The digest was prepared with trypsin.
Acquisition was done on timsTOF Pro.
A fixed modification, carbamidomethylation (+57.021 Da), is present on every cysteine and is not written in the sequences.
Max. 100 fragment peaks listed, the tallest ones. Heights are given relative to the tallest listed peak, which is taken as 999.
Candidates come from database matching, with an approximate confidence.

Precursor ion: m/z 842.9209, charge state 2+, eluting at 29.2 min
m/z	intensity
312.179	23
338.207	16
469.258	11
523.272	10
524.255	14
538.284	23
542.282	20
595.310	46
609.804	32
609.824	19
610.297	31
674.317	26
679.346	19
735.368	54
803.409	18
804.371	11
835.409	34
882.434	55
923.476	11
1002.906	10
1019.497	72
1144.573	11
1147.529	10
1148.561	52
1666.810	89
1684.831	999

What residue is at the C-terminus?
Residue: arginine (R).

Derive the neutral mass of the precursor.
1683.827 Da; that is (m/z − 1.00728) times 2.

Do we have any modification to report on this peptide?
Yes, list cyclisation to pyroglutamate on the N-terminus.

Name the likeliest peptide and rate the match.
{"[Gln->pyro-Glu]-QLLEAGAHFGHQTHR": "99%"}

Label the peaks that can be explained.
312.179  y2 +HR
735.368  y6
882.434  y7 +F
1019.497  y8 +H
609.804  y11^2 +AGA
674.317  y12^2 +E
338.207  b3 +[Gln->pyro-Glu]-QLL
538.284  b5 +EA
595.310  b6 +G
803.409  b8 +AH
1144.573  b11 +FGH
523.272  y4-H2O
524.255  y4-NH3
1684.831  precursor

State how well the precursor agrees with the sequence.
Calculated m/z: 842.9188; error: +2.5 ppm.

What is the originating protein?
Small ribosomal subunit protein uS2 (rpsB, B8GWS3), residues 10 to 24.

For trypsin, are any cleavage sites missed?
The peptide contains none.